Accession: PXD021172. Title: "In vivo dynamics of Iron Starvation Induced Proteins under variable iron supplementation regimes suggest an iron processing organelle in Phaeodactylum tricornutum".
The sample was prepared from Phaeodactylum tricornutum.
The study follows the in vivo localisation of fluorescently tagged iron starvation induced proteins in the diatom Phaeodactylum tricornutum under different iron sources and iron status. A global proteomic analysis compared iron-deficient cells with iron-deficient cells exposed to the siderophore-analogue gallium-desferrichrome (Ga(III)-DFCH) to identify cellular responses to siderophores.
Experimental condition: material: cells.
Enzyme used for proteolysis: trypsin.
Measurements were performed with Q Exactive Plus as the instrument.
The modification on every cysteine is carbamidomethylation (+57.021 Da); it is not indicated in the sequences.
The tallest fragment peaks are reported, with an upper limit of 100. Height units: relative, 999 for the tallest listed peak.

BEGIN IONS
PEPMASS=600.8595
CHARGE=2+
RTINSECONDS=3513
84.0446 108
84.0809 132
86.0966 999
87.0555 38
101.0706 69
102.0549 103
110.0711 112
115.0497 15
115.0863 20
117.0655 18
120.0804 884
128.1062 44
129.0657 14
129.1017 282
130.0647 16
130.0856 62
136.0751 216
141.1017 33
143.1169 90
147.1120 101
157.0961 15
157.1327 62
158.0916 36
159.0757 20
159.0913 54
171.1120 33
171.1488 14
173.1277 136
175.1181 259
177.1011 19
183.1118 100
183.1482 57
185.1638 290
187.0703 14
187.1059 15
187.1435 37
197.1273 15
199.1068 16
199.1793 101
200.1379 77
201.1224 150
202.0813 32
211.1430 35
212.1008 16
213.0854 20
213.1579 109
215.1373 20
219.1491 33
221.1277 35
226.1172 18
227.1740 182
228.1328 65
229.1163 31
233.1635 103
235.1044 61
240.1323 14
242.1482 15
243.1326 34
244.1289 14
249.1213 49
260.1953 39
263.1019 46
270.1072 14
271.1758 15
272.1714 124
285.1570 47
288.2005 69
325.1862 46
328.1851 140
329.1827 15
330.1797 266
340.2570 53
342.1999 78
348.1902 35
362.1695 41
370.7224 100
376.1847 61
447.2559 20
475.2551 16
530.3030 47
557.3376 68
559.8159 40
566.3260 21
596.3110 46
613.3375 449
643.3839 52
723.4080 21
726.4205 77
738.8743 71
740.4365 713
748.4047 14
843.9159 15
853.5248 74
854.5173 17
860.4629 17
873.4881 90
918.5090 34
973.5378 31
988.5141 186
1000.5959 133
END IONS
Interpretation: VTFLPLNQLR [confident]
PTMs: none; Elemental formula: C56H93N15O14; Calculated monoisotopic mass: 1199.7026 Da; Bonds covered: 7 of 9; Organism: Phaeodactylum tricornutum; Observed mass: 1199.704 Da; Order not shown by the fragments: V1-T2, N7-Q8
Peak annotations:
Imm-Q-NH3: 84.0446
Imm-L/I: 86.0966
Imm-N: 87.0555
Imm-Q: 101.0706
Imm-F: 120.0804
y(1)-NH3: 158.0916
a(2): 173.1277
y(1): 175.1181
b(2)-H2O: 183.1118
internal LP-CO: 183.1482
internal LN-CO: 200.1379
b(2): 201.1224
internal LP: 211.1430
internal TF-CO: 221.1277
internal LN: 228.1328
internal QL: 242.1482
internal TF: 249.1213
y(2)-NH3: 271.1758
y(2): 288.2005
internal PLN: 325.1862
b(3)-H2O: 330.1797
b(3): 348.1902
y(6)++: 370.7224
y(4): 530.3030
internal PLNQL: 566.3260
y(5): 643.3839
y(6)-NH3: 723.4080
y(6): 740.4365
y(7): 853.5248
y(8): 1000.5959